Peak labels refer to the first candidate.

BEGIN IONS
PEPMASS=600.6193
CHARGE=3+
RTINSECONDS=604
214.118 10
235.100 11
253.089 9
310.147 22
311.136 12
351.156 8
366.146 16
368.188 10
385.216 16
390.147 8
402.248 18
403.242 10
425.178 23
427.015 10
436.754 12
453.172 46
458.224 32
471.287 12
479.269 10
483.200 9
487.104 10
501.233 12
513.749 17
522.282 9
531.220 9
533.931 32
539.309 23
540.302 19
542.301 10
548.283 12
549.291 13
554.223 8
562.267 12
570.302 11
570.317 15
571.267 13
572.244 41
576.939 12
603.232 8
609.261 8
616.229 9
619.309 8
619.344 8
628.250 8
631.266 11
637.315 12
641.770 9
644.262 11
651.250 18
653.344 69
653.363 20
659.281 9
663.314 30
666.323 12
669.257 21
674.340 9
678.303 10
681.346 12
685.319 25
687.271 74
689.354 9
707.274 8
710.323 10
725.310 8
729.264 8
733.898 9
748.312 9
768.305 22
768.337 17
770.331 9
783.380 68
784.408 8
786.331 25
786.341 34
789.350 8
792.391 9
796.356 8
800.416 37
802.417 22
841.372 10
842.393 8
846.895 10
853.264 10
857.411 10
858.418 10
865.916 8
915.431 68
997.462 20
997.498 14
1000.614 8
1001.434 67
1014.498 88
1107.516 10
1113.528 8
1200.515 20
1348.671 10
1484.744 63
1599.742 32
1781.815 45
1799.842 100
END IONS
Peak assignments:
402.25 y(3) +NIR
539.31 y(4) +H
653.34 y(5) +N
800.42 y(6) +F
915.43 y(7) +D
458.22 y(7)^2
1014.50 y(8) +V
674.34 y(11)^2 +FSV
1484.74 y(12) +H
1599.74 y(13) +D
576.94 y(14)^3 +E
453.17 b(4)
687.27 b(6) +FS
786.34 b(7) +V
631.27 b(11)^2
385.22 y(3)-NH3
522.28 y(4)-NH3
783.38 y(6)-NH3
997.50 y(8)-NH3
548.28 y(9)-H2O^2
669.26 b(6)-H2O
768.34 b(7)-H2O
748.31 b(13)-NH3^2
425.18 a(4)
659.28 a(6)
1799.84 precursor
Candidate: AEDHFSVVDFNHNIR, probability 0.99
PTMs: none | Theoretical neutral mass: 1798.8387 Da | Intensity explained: 47% | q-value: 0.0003 | Neutral mass: 1798.836 Da | Residues the ladder does not order: F5-S6, N13-R15

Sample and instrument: The peptides come from proteins digested with trypsin.